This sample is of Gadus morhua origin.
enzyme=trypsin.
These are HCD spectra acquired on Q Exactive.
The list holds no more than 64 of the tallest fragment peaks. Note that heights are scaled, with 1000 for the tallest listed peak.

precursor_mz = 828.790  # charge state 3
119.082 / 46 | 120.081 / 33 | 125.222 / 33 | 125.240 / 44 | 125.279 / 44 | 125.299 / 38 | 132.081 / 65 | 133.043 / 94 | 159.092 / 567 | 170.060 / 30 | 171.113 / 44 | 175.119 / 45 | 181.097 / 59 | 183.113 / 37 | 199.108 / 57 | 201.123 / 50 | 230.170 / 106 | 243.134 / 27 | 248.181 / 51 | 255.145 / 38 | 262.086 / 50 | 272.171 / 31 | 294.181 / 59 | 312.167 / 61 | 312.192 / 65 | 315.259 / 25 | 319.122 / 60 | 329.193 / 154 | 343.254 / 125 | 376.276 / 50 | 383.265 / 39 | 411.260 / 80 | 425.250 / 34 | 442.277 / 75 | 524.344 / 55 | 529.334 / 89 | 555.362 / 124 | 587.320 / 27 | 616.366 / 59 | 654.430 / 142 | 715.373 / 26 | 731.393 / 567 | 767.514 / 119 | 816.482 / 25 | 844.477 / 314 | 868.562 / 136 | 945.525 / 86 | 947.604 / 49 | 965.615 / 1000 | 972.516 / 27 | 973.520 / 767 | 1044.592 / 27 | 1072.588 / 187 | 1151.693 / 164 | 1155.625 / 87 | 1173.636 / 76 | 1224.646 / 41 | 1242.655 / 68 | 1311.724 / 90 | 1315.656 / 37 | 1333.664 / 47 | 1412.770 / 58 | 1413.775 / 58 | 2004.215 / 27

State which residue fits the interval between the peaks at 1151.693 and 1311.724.
Observed 160.031, residue mass 160.031, matched to cysteine (C) with carbamidomethylation.

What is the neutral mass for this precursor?
Evaluating 3 × (m/z − 1.00728) gives 2483.348 Da.

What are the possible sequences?
(tmt)-LWSDLEVTC(cam)WPTLVLLGPR [99%]

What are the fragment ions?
{"175.119": "y1", "272.171": "y2", "329.193": "y3", "442.277": "y4", "555.362": "y5", "654.430": "y6", "767.514": "y7", "868.562": "y8", "965.615": "y9", "1151.693": "y10", "1311.724": "y11", "1412.770": "y12", "343.254": "b1", "529.334": "b2", "616.366": "b3", "731.393": "b4", "844.477": "b5", "973.520": "b6", "1072.588": "b7", "1173.636": "b8", "1333.664": "b9", "255.145": "y2-17", "312.167": "y3-17", "425.250": "y4-17", "947.604": "y9-18", "1155.625": "b8-18", "1315.656": "b9-18", "315.259": "a1", "816.482": "a5", "945.525": "a6", "1044.592": "a7", "171.113": "int LG", "181.097": "int PT-18", "183.113": "int VT-18", "199.108": "int PT", "201.123": "int VT", "243.134": "int LE", "262.086": "int TC(cam)", "294.181": "int PTL-18", "312.192": "int PTL", "383.265": "int VLLG", "411.260": "int PTLV", "524.344": "int PTLVL", "133.043": "imm(C(cam))", "159.092": "imm(W)", "230.170": "tag ion", "1413.775": "y12+i"}

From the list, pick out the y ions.
y1, y2, y3, y4, y5, y6, y7, y8, y9, y10, y11 and y12.

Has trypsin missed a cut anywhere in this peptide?
None.

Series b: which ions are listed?
b1, b2, b3, b4, b5, b6, b7, b8 and b9.

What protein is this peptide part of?
NHL repeat containing 2 (NHLRC2, A0A8C5FP74), residues 274 to 292.